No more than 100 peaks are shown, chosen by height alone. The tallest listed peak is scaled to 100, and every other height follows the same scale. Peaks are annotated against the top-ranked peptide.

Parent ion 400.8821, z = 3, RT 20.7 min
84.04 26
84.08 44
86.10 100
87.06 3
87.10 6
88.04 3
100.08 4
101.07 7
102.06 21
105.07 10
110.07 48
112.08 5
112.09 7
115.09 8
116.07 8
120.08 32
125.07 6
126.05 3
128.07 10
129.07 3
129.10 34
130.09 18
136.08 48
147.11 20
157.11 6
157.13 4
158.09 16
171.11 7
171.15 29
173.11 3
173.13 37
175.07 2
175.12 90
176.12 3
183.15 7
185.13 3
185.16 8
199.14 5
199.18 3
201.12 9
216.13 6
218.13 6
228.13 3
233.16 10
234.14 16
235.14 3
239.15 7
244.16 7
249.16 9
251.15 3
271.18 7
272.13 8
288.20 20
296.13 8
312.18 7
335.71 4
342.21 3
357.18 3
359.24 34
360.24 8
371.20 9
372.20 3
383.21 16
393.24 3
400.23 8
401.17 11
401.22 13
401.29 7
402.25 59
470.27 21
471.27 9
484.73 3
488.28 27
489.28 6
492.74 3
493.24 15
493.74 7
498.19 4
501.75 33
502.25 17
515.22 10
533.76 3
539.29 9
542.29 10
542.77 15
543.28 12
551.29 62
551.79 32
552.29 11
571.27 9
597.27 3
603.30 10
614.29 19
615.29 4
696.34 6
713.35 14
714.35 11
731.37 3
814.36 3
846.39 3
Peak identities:
175.12 → y1 +R
288.20 → y2 +L
359.24 → y3 +A
488.28 → y4 +E
603.30 → y5 +D
731.37 → y6 +Q
846.39 → y7 +D
501.75 → y8²⁺ +R
551.29 → y9²⁺ +V
199.14 → b2 +VV
470.27 → b4 +RD
713.35 → b6 +QD
357.18 → b6²⁺
157.11 → y1-H2O
158.09 → y1-NH3
271.18 → y2-NH3
342.21 → y3-NH3
492.74 → y8-H2O²⁺
493.24 → y8-NH3²⁺
542.77 → y9-NH3²⁺
696.34 → b6-NH3
171.15 → a2
157.13 → internal AL-CO
185.13 → internal AL
272.13 → internal RD
371.20 → internal VRD
515.22 → internal RDQD
84.04 → imm E-H2O
86.10 → imm L/I
88.04 → imm D
101.07 → imm Q
102.06 → imm E
112.09 → imm R-NH3
87.10 → imm L/I+i
176.12 → y1+i
360.24 → y3+i
489.28 → y4+i
493.74 → y8-NH3²⁺+i
502.25 → y8²⁺+i
543.28 → y9-NH3²⁺+i
551.79 → y9²⁺+i
552.29 → y9²⁺+2i
Best candidate: VVRDQDEALR (firm)
PTMs: none
Calculated monoisotopic mass: 1199.6258 Da
Matched intensity: 52%
Bonds covered: 9 of 9
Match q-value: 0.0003
Protein's organism: Saccharomyces cerevisiae
Neutral mass: 1199.624 Da
Stretches of unproven order: none

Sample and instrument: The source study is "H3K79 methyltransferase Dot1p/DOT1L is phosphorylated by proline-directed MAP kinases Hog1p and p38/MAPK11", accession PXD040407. Sample from Saccharomyces cerevisiae. Conditions of this sample: material: purified Dot1p protein (gel band). enzyme=trypsin. Mass spectrometer: Q Exactive HF.